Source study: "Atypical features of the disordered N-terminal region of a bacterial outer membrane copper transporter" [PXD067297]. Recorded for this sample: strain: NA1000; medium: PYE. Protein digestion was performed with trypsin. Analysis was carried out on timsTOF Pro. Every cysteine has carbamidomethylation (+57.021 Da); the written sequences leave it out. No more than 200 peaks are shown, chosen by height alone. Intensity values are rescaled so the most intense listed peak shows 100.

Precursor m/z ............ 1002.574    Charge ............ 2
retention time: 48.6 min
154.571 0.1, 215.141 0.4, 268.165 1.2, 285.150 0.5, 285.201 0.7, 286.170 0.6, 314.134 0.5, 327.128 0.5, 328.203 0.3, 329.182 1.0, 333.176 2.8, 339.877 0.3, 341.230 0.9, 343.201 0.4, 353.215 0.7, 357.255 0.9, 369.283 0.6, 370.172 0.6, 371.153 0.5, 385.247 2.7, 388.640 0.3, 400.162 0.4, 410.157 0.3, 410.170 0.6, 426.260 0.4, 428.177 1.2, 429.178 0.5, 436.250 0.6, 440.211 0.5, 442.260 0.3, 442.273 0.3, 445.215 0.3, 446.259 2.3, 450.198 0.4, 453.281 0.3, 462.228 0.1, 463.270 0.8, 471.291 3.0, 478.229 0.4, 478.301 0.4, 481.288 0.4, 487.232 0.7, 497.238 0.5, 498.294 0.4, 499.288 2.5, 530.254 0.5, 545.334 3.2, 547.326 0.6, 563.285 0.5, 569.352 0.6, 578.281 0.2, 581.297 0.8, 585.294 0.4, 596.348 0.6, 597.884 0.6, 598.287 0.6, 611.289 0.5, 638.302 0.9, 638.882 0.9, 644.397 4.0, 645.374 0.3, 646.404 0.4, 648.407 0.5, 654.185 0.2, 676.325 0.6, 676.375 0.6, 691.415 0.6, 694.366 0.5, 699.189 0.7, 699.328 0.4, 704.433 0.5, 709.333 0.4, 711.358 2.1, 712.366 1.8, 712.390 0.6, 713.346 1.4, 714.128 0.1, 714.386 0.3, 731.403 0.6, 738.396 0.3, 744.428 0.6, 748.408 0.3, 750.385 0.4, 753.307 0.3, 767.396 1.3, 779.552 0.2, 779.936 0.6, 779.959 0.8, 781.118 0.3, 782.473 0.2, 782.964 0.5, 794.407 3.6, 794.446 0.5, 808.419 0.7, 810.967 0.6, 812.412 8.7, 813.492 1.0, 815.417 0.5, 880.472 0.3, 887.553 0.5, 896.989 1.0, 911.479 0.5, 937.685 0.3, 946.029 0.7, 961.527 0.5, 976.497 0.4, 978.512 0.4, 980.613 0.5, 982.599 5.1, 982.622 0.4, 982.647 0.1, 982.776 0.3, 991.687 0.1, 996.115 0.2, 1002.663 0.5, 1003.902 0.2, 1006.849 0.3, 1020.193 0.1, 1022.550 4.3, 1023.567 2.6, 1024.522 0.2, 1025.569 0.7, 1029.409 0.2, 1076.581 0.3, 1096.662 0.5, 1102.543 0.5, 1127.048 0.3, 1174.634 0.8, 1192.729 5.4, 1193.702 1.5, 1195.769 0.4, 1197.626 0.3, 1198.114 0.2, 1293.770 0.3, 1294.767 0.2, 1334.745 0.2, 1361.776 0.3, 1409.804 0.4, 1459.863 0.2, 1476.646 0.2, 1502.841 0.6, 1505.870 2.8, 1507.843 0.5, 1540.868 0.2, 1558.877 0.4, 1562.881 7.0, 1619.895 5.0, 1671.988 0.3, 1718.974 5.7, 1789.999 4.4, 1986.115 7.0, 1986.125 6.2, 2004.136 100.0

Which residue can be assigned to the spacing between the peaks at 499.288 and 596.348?
Difference 97.060, in line with proline (P) (residue mass 97.053).

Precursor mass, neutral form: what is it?
2003.133 Da, found by subtracting 1.00728 from the m/z and multiplying the difference by 2.

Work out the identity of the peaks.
[(333.176, "y3"), (446.259, "y4"), (545.334, "y5"), (644.397, "y6"), (982.599, "y10"), (1192.729, "y12"), (1293.770, "y13"), (1505.870, "y15"), (1562.881, "y16"), (1619.895, "y17"), (1718.974, "y18"), (1789.999, "y19"), (946.029, "y20²⁺"), (215.141, "b2"), (385.247, "b4"), (442.260, "b5"), (499.288, "b6"), (596.348, "b7"), (711.358, "b8"), (812.412, "b9"), (1022.550, "b11"), (1558.877, "b17"), (1671.988, "b18"), (638.882, "y13-NH3²⁺"), (744.428, "y15-H2O²⁺"), (268.165, "b3-H2O"), (794.407, "b9-H2O"), (1540.868, "b17-H2O"), (471.291, "a6"), (2004.136, "precursor"), (314.134, "int(PDT)"), (327.128, "int(GGPD)"), (329.182, "int(TAVG)"), (371.153, "int(GPDT)"), (712.366, "b8 iso1"), (1294.767, "y13 iso1")]

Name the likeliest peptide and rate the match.
ITAVGGPDTPIPAGIVVIDAK
P(correct): 0.99

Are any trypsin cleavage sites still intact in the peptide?
Zero.

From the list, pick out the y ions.
y3, y4, y5, y6, y10, y12, y13, y15, y16, y17, y18, y19 and y20.